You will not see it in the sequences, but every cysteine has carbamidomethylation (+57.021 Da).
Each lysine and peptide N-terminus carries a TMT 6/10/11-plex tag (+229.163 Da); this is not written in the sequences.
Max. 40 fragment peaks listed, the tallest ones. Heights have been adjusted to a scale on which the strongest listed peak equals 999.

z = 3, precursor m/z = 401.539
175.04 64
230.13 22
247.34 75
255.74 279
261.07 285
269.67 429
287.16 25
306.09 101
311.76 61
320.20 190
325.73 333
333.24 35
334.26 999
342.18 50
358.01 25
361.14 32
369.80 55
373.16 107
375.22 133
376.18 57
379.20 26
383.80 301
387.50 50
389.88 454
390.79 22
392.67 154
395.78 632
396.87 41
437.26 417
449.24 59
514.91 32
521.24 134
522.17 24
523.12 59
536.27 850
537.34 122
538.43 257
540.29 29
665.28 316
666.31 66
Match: GNHEVMMR 99%
Elemental formula: C46[13C]4H84N15[15N]O14S2; Calculated monoisotopic mass: 1201.5899 Da; Intensity explained: 69%; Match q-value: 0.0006; From protein: Aconitate hydratase A (acnA, P25516); Neutral mass: 1201.595 Da; Residues the ladder does not order: N2-H3
Fragment ions:
175.04 64 y1
230.13 22 unknown
247.34 75 unknown
255.74 279 unknown
261.07 285 unknown
269.67 429 b3^2
287.16 25 b1
306.09 101 y2
311.76 61 unknown
320.20 190 unknown
325.73 333 unknown
333.24 35 y5^2
334.26 999 b4^2
342.18 50 unknown
358.01 25 unknown
361.14 32 unknown
369.80 55 unknown
373.16 107 a2
375.22 133 unknown
376.18 57 unknown
379.20 26 unknown
383.80 301 b5^2
387.50 50 unknown
389.88 454 unknown
390.79 22 unknown
392.67 154 y6-18^2
395.78 632 precursor-18^3
396.87 41 unknown
437.26 417 y3
449.24 59 b6^2
514.91 32 b7^2
521.24 134 b3-17
522.17 24 b3-17 M+1
523.12 59 unknown
536.27 850 y4
537.34 122 y4 M+1
538.43 257 b3
540.29 29 unknown
665.28 316 y5
666.31 66 y5 M+1

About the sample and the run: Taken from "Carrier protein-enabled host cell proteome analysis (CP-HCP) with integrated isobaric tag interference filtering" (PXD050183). organism=Escherichia coli. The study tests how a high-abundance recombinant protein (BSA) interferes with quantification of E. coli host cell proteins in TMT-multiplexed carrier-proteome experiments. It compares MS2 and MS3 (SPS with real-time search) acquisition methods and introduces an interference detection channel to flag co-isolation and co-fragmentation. The sample: strain: DH5-alpha; material: cell lysate digest; medium: LB broth. Cleaved with trypsin. Peptides were fragmented with CID and the spectra were recorded on Orbitrap Fusion. Fragment m/z values are accurate only to about 0.5.